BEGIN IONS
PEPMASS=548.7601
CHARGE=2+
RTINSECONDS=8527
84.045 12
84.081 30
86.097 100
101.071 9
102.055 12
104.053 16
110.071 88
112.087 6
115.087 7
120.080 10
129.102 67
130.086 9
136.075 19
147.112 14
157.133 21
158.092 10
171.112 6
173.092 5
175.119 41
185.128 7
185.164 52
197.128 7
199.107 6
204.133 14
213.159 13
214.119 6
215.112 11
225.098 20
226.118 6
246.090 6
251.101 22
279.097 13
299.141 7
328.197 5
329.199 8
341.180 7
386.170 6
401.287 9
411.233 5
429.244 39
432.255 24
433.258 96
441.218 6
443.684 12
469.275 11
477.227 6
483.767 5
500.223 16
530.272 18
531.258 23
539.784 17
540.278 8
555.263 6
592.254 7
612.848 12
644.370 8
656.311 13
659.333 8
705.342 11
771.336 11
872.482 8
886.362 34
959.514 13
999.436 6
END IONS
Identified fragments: 147.112 y1 +K; 204.133 y2 +G; 477.227 y5 +GES; 592.254 y6 +D; 705.342 y7 +L; 279.097 b2 +DY; 129.102 y1-H2O; 130.086 y1-NH3; 251.101 a2; 84.045 immonium E-H2O; 84.081 immonium K-NH3; 86.097 immonium L/I; 102.055 immonium E; 136.075 immonium Y
Matches:
#1 DYILDGESGK	99%
Modifications: none | Chemical formula: C47H73N11O19 | Error: -2.5 ppm | Share of listed intensity explained: 30% | Protein: Signal recognition particle subunit SRP68 (SRP68, A0A8J8XJT2) | Residues: 417-426 | Observed mass: 1095.506 Da | Stretches of unproven order: D1-Y2, G6-S8
Probably mixed in: HSLDQDLLR [z=2] - 175.119 y1; 225.098 b2; 401.287 y3; 644.370 y5; 872.482 y7; 959.514 y8

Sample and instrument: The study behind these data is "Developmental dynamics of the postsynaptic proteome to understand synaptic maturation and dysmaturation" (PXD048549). Organisms in this study: Callithrix jacchus and Mus musculus. The study tracks how the protein composition of the postsynaptic density changes during brain development in mice (2 to 12 weeks) and common marmosets (0 to 24 months) using label-free proteomics of purified postsynaptic density fractions. This dataset holds a single marmoset brain run, so it supports no within-dataset comparison. Sample conditions: health: normal; time: adult; extract: postsynaptic density fraction. Digestion: trypsin. For these measurements the instrument was Q Exactive HF-X and fragmentation was done by HCD.